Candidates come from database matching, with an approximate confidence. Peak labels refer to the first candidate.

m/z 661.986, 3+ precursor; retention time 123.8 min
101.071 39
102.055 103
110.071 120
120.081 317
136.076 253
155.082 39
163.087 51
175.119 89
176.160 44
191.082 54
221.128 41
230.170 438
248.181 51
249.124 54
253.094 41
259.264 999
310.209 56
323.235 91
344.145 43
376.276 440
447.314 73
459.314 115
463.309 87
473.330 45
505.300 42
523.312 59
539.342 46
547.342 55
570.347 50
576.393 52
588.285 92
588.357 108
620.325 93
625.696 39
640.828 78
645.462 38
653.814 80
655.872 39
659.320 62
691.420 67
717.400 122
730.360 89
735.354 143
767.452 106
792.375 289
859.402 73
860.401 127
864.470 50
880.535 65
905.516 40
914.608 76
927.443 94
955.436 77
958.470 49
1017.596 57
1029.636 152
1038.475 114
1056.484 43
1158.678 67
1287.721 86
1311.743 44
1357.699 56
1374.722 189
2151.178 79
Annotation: y1 +K[+229.1629] at 376.28; y2 +M[+15.9949] at 523.31; b2 +[+229.1629]-FQ at 505.30; b3 +D at 620.33; b4 +N[+0.9840] at 735.35; b5 +G at 792.38; b6 +Y at 955.44; b7 +T at 1056.48; y2-CH4SO at 459.31; y3-CH4SO at 588.36; y4-CH4SO at 717.40; y5-CH4SO at 864.47; y7-NH3 2+ at 588.29; b7-H2O at 1038.48; a6 at 927.44; Q immonium at 101.07; E immonium at 102.06; F immonium at 120.08; Y immonium at 136.08; whole tag at 230.17
Assignment: [+229.1629]-FQDN[+0.9840]GYTFEEM[+15.9949]K[+229.1629], probability 99%
Modified residues: a TMT 6/10/11-plex tag on the N-terminus, deamidation on N4, oxidation on M11 and a TMT 6/10/11-plex tag on K12; Backbone bonds with an ion: 8 of 11; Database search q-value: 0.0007; Protein: Aspartate-semialdehyde dehydrogenase (asd, Q04797); Observed mass: 1982.936 Da; Order not shown by the fragments: F1-Q2, F8-E10

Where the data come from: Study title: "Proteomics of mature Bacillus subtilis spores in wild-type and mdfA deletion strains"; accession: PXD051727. Species of origin: Bacillus subtilis PY79. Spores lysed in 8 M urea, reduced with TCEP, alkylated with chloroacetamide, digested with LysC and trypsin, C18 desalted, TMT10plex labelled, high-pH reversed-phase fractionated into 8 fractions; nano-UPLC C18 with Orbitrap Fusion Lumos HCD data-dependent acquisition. The sample: strain: PY79; material: mature spores; extract: high pH reversed-phase peptide fraction; fraction: 1. Proteolytic enzyme: trypsin.